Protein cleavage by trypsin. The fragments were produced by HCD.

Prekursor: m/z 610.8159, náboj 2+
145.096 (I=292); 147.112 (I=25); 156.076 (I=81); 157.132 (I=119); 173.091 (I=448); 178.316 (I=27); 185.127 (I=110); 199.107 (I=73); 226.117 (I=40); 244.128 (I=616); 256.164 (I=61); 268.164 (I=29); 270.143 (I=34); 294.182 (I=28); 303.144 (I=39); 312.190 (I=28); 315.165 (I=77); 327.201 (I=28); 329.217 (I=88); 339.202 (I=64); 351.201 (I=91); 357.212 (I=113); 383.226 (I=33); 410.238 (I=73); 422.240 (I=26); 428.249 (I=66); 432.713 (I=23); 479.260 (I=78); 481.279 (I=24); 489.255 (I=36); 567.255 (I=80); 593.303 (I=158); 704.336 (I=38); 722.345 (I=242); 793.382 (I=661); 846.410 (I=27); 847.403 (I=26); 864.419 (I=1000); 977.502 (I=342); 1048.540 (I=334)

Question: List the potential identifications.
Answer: {"TAALAAENGAGFK": "high"}

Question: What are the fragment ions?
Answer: 145.096 a2, 147.112 y1, 157.132 internal AL-CO, 173.091 b2, 185.127 internal AL, 226.117 b3-H2O, 244.128 b3, 256.164 internal AAL, 294.182 y2, 327.201 internal AALA, 329.217 a4, 339.202 b4-H2O, 351.201 y3, 357.212 b4, 410.238 b5-H2O, 422.240 y4, 428.249 b5, 432.713 y9 2+, 479.260 y5, 481.279 b6-H2O, 489.255 y10 2+, 593.303 y6, 704.336 y7-H2O, 722.345 y7, 793.382 y8, 846.410 y9-H2O, 864.419 y9, 977.502 y10, 1048.540 y11

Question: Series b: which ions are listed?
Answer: b2, b3, b4 and b5.

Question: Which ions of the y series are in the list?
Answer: y1, y2, y3, y4, y5, y6, y7, y8, y9, y10 and y11.

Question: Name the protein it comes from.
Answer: Succinate semialdehyde dehydrogenase (AAT19DRAFT_16836, A0A2T0A4G9, Rhodotorula toruloides), residues 225 to 237 (other genes whose proteins hold it: 2).